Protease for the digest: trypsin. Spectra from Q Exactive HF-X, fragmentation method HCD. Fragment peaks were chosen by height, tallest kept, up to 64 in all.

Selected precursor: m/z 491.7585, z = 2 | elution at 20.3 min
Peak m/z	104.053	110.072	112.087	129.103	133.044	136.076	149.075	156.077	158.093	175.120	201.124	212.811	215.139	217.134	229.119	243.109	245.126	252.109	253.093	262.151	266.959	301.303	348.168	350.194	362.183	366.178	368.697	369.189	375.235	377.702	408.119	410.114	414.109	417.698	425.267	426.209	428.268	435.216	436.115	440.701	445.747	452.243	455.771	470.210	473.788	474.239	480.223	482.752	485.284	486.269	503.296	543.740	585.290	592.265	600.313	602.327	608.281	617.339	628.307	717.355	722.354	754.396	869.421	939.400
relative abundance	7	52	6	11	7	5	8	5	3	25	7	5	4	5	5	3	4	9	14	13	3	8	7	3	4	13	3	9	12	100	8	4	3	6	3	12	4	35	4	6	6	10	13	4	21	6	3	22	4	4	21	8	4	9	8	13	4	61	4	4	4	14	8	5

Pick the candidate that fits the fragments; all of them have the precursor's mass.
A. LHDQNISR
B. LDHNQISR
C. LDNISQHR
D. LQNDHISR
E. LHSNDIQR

It is B, LDHNQISR. Tally of matched b and y ions: 8 for A, 13 for B, 6 for C, 6 for D and 3 for E.

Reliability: 99%
Assigned peaks: [(110.072, "Imm-H"), (112.087, "Imm-R-17"), (158.093, "y1-17"), (175.120, "y1"), (201.124, "a2"), (229.119, "b2"), (243.109, "int. NQ"), (245.126, "y2-17"), (252.109, "int. HN"), (253.093, "int. DH"), (262.151, "y2"), (348.168, "b3-18"), (366.178, "b3"), (368.697, "y6-18^2"), (369.189, "y6-17^2"), (375.235, "y3"), (377.702, "y6^2"), (426.209, "y7-18^2"), (435.216, "y7^2"), (480.223, "b4"), (482.752, "precursor-18^2"), (485.284, "y4-18"), (486.269, "y4-17"), (503.296, "y4"), (600.313, "y5-17"), (608.281, "b5"), (617.339, "y5"), (754.396, "y6"), (869.421, "y7")]